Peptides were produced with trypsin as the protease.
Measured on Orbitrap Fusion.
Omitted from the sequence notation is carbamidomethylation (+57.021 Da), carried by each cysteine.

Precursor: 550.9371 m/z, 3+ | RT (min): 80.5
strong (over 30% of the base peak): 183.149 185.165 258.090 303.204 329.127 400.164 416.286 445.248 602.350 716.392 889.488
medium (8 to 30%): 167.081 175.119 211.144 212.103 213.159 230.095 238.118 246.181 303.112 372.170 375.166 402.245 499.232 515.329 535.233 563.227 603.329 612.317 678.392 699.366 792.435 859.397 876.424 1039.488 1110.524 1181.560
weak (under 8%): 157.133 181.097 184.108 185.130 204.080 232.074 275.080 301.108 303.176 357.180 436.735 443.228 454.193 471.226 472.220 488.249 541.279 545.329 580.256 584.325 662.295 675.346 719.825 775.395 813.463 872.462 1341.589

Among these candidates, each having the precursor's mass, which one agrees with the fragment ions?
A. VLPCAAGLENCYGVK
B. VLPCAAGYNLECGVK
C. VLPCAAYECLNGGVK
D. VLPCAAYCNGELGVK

D = VLPCAAYCNGELGVK. Matched b and y fragment ions: 10 for A, 10 for B, 12 for C and 15 for D.

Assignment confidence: secure, 99%
Peak assignments: a2 at 185.165, b2 at 213.159, y2 at 246.181, internal-CAA at 303.112, y3 at 303.204, internal-PCA at 329.127, internal-PCAA at 400.164, y4 at 416.286, b5 at 541.279, y5 at 545.329, internal-PCAAY at 563.227, a6 at 584.325, y6 at 602.350, b6 at 612.317, y12-H2O++ at 662.295, y7-NH3 at 699.366, y7 at 716.392, y13++ at 719.825, y8-NH3 at 859.397, y8 at 876.424, y9 at 1039.488, y10 at 1110.524, y11 at 1181.560, y12 at 1341.589